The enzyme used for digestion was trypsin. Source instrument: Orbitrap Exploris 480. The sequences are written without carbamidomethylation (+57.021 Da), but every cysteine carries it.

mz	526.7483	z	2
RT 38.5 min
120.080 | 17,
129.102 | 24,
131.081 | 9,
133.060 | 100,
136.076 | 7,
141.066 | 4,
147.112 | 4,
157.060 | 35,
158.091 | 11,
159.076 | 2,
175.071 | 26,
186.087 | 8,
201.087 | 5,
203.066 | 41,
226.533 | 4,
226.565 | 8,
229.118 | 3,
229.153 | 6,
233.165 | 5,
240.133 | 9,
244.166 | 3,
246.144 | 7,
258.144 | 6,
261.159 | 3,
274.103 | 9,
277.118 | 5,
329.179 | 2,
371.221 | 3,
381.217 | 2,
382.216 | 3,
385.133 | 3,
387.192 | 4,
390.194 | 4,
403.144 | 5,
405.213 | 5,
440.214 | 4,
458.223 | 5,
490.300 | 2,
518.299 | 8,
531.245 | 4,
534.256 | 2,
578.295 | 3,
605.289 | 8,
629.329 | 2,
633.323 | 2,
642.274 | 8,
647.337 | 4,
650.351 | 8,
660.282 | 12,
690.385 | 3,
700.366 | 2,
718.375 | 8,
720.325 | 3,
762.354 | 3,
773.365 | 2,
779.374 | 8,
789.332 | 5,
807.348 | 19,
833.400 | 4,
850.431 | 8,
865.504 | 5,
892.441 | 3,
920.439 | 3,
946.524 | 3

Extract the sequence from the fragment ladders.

In neutral form, the 2+ precursor at m/z 526.7483 has a mass of 1051.482 Da.

y series, read from the C-terminus, beginning at water plus a proton (19.018):
y1 133.060: +114.042 = N
y2 246.144: +113.084 = L/I
y(n) 650.351: +404.207 = unidentified residues
y(n) 850.431: +200.080 = possibly A + E (order not shown)
From the last y ion up to MH+: 202.06 = possibly A + M, or D + S (order not shown)

Here is the b series, read from the N-terminus and starting from a proton (1.007):
b2 203.066: +202.059 = possibly A + M, or D + S (order not shown)
b3 274.103: +71.037 = A
b4 403.144: +129.041 = E
b5 531.245: +128.101 = K
b6 660.282: +129.037 = E
b7 807.348: +147.066 = F
b8 920.439: +113.091 = L/I
Mass difference, last b ion to MH+ minus H2O: 114.04 = N

So far the sequence reads [202.059]AEKEFLN, with masses in place of the unread parts. Read L as L or I.

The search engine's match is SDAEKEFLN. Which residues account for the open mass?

202.059: SD, 202.059 by calculation
Total: 1051.482 Da calculated, 1051.482 Da from the precursor.

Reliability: very high, 99%
Ion assignments: Imm-F = 120.080 | y1 = 133.060 | a2 = 175.071 | internal AE = 201.087 | b2 = 203.066 | y2-NH3 = 229.118 | internal FL-CO = 233.165 | internal EK-H2O = 240.133 | y2 = 246.144 | internal EK = 258.144 | internal FL = 261.159 | b3 = 274.103 | internal EF = 277.118 | internal AEK = 329.179 | b4-H2O = 385.133 | y6++ = 390.194 | b4 = 403.144 | internal KEF = 405.213 | internal AEKE = 458.223 | internal KEFL = 518.299 | b5 = 531.245 | internal EKEF = 534.256 | y5-NH3 = 633.323 | b6-H2O = 642.274 | y5 = 650.351 | b6 = 660.282 | y6-NH3 = 762.354 | b7-H2O = 789.332 | b7 = 807.348 | y7-NH3 = 833.400 | y7 = 850.431 | a8 = 892.441 | b8 = 920.439